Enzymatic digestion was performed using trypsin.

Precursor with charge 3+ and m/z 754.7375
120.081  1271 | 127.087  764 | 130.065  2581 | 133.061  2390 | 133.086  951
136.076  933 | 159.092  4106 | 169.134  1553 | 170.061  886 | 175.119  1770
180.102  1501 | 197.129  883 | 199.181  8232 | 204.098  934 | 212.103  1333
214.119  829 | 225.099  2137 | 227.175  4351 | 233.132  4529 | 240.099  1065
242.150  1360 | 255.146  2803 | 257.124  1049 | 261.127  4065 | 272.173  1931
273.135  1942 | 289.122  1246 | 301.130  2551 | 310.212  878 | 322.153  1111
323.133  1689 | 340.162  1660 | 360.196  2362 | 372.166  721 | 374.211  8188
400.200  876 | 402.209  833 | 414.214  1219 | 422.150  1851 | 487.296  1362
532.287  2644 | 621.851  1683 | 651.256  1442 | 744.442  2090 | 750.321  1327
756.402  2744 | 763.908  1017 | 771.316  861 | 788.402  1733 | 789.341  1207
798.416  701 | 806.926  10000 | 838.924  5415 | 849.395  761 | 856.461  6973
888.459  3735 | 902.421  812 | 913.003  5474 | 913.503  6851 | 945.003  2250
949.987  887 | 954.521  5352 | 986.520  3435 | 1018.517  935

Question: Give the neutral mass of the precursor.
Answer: In daltons, 2261.191, from (m/z − 1.00728) × 3.

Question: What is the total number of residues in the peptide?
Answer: The peptide has 19 residues.

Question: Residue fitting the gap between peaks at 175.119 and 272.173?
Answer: gap=97.054; residue=proline (P); residue mass=97.053

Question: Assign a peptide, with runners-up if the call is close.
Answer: LIM(ox)LVTGM(ox)ENIRDVIPYPR
Match confidence: 99%
Other contenders: -

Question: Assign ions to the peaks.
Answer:
175.119  y1
272.173  y2
532.287  y4
621.851  y10^2
788.402  y13^2
838.924  y14^2
888.459  y15^2
945.003  y16^2
1018.517  y17^2
227.175  b2
374.211  b3
487.296  b4
255.146  y2-NH3
756.402  y13-CH4SO^2
806.926  y14-CH4SO^2
856.461  y15-CH4SO^2
913.003  y16-CH4SO^2
986.520  y17-CH4SO^2
310.212  b3-CH4SO
199.181  a2
360.196  internal-M(ox)LV
136.076  immonium Y
913.503  y16-CH4SO^2 iso1